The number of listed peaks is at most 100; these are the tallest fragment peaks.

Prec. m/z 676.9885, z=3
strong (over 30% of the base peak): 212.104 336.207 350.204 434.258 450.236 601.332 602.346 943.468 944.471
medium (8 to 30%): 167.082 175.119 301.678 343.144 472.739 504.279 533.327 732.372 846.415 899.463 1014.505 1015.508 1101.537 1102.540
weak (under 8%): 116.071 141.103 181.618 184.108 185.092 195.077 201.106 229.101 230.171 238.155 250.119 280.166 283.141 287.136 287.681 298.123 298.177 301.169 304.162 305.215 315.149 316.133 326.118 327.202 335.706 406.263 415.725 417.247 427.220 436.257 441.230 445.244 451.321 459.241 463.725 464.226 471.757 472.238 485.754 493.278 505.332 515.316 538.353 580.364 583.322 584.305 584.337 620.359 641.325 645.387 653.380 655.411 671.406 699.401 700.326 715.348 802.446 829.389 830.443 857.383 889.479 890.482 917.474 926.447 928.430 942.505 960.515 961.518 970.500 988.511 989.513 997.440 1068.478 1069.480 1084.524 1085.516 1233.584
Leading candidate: [TMTpro]-EVS[Phospho]PMSAPNMPSIER (almost certain, 99%)
Modified residues: a TMTpro tag on the N-terminus and phosphorylation on S3 | Chemical formula: C76[13C]7H139N20[15N]2O30PS2 | Theoretical neutral mass: 2027.9382 Da | Mass error: +2.7 ppm | Intensity explained: 64% | From protein: Voltage-dependent R-type calcium channel subunit alpha-1E (Cacna1e, Q61290) | Position in protein: 735-749 | Measured neutral mass: 2027.944 Da
Assigned peaks:
m/z 175.12: y1
m/z 304.16: y2
m/z 417.25: y3
m/z 504.28: y4
m/z 601.33: y5
m/z 301.17: y5++
m/z 732.37: y6
m/z 846.42: y7
m/z 943.47: y8
m/z 472.24: y8++
m/z 1014.51: y9
m/z 1101.54: y10
m/z 434.26: b1
m/z 533.33: b2
m/z 700.33: b3
m/z 287.14: y2-NH3
m/z 583.32: y5-H2O
m/z 584.31: y5-NH3
m/z 715.35: y6-NH3
m/z 829.39: y7-NH3
m/z 926.45: y8-NH3
m/z 463.73: y8-NH3++
m/z 515.32: b2-H2O
m/z 602.35: b3-H3PO4
m/z 699.40: b4-H3PO4
m/z 830.44: b5-H3PO4
m/z 917.47: b6-H3PO4
m/z 997.44: b6-H2O
m/z 988.51: b7-H3PO4
m/z 1068.48: b7-H2O
m/z 406.26: a1
m/z 505.33: a2
m/z 167.08: internal PS-H2O
m/z 184.11: internal PN-CO
m/z 185.09: internal PS
m/z 201.11: internal PM-CO
m/z 212.10: internal PN
m/z 229.10: internal PM
m/z 280.17: internal PSI-H2O
m/z 283.14: internal APN
m/z 298.12: internal PMS-H2O
m/z 298.18: internal PSI
m/z 316.13: internal PMS
m/z 343.14: internal PNM
m/z 427.22: internal PSIE
m/z 305.22: intact tag
m/z 464.23: y8-NH3++ isotope
m/z 944.47: y8 isotope
m/z 989.51: b7-H3PO4 isotope
m/z 1069.48: b7-H2O isotope

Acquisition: The sample derives from Mus musculus. Sample conditions: strain: C57BL/6J; material: substantia nigra; extract: phosphopeptide enrichment (Fe-NTA); method: TMTpro multiplex, Orbitrap LC-MS/MS; mixed conditions: alpha-synuclein monomer or preformed fibril injection, normoxia (21% oxygen) or hypoxia (11% oxygen). Enzymatic digestion was performed using trypsin. Precursor fragmentation: HCD.